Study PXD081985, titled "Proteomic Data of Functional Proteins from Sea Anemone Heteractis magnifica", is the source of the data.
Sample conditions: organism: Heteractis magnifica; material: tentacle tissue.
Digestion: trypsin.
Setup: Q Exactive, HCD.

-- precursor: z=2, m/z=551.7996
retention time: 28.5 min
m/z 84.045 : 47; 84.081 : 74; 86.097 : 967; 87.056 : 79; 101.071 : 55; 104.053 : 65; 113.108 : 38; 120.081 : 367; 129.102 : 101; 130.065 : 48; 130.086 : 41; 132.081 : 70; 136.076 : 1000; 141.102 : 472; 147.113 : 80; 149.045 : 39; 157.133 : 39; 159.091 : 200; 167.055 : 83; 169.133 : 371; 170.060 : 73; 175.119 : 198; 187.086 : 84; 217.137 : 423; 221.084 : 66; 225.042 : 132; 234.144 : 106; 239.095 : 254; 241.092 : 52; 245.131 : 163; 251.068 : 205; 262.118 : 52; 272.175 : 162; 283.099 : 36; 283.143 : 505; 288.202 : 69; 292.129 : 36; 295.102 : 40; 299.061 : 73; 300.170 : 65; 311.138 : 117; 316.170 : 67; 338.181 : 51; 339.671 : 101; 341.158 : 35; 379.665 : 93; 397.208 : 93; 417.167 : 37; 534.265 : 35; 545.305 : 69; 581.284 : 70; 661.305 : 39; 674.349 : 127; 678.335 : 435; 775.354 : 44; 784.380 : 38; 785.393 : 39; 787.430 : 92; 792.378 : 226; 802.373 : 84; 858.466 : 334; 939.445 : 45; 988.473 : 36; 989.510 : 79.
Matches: {"IMALEQELR": "99%"}
Modifications: none; Monoisotopic mass: 1101.5852 Da; Share of listed intensity explained: 29%; Bond coverage: 7 of 8; Observed mass: 1101.585 Da
Interpreted peaks: 86.097: immonium L/I; 217.137: a2; 858.466: y7; 175.119: y1; 245.131: b2; 674.349: y5; 787.430: y6; 989.510: y8; 545.305: y4; 288.202: y2; 316.170: b3; 104.053: immonium M; 101.071: immonium Q; 84.045: immonium E-H2O